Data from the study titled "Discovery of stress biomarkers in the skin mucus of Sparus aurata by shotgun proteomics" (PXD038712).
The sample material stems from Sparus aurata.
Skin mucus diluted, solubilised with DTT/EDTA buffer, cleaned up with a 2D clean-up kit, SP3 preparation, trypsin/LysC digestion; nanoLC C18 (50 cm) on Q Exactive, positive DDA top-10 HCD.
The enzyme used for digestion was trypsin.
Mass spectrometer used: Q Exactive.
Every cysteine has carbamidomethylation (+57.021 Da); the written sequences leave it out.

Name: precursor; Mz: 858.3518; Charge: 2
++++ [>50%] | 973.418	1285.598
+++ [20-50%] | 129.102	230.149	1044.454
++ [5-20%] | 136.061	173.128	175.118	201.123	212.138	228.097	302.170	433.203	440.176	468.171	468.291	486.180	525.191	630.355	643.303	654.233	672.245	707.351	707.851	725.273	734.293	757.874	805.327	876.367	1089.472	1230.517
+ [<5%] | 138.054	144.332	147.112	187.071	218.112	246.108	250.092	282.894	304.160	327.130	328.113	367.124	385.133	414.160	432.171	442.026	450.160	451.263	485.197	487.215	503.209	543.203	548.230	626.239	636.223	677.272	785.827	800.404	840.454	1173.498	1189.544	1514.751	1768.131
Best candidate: [-17.0265]-QESGTGEAPAAGEDEER
Confidence: 0.99
Modifications: cyclisation to pyroglutamate on the N-terminus
Molecular formula: C67H102N20O33
Theoretical neutral mass: 1714.6918 Da
Mass error: -1.6 ppm
Intensity explained: 49%
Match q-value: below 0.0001
Source protein: Density-regulated protein (DENR, A0A671UNI0)
Observed mass: 1714.689 Da
Residues the ladder does not order: Q1-S3
Ion assignments: 175.118 y1 +R | 304.160 y2 +E | 433.203 y3 +E | 548.230 y4 +D | 677.272 y5 +E | 734.293 y6 +G | 805.327 y7 +A | 876.367 y8 +A | 973.418 y9 +P | 487.215 y9++ | 1044.454 y10 +A | 1173.498 y11 +E | 1230.517 y12 +G | 328.113 b3 +[-17.0265]-QES | 385.133 b4 +G | 486.180 b5 +T | 543.203 b6 +G | 672.245 b7 +E | 367.124 b4-H2O | 468.171 b5-H2O | 525.191 b6-H2O | 654.233 b7-H2O | 725.273 b8-H2O | 187.071 internal GE | 228.097 internal SGT-H2O | 246.108 internal SGT
Another precursor seems to contribute: TVTKPVCENSMPPVR, 2+, precursor 857.94. Ions: 201.123 b2 | 302.170 b3 | 468.291 y4 | 800.404 y7 | 1089.472 y9 | 1285.598 y11